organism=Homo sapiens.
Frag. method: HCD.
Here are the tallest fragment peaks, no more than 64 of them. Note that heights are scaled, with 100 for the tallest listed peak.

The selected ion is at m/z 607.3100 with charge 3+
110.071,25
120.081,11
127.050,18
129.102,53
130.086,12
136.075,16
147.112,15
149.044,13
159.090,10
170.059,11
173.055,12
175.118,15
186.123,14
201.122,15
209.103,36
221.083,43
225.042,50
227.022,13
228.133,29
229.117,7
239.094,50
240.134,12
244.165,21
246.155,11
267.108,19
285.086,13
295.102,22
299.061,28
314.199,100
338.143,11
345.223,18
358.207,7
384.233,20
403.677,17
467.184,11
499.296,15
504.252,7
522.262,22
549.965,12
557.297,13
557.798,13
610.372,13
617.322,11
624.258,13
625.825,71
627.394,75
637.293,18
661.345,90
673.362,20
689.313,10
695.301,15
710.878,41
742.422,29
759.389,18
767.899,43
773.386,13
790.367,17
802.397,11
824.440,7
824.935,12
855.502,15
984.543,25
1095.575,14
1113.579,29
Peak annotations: 147.112 (y1) | 244.165 (y2) | 358.207 (y3) | 627.394 (y5) | 314.199 (y5^2) | 742.422 (y6) | 855.502 (y7) | 984.543 (y8) | 1113.579 (y9) | 557.297 (y9^2) | 625.825 (y10^2) | 661.345 (y11^2) | 710.878 (y12^2) | 767.899 (y13^2) | 824.440 (y14^2) | 549.965 (y14^3) | 173.055 (b2) | 129.102 (y1-18) | 130.086 (y1-17) | 1095.575 (y9-18) | 759.389 (y13-17^2) | 201.122 (int(DL-28)) | 209.103 (int(AH)) | 228.133 (int(LN)) | 229.117 (int(DL)) | 267.108 (int(HE)) | 338.143 (int(AHE)) | 384.233 (int(LRN)) | 467.184 (int(AHEE)) | 110.071 (immonium H) | 557.798 (y9^2 isotope) | 824.935 (y14^2 isotope)
Interpretation: GDLNVAHEEIDLRNPK [0.99]
Monoisotopic mass: 1818.9224 Da; Matched intensity: 61%; From protein: DNA repair nuclease/redox regulator APEX1 (APEX1, P27695); Protein positions: 209-224; Protein's organism: Homo sapiens; Neutral mass: 1818.908 Da; Order not fixed by the main ion series: G1-D2, L12-R13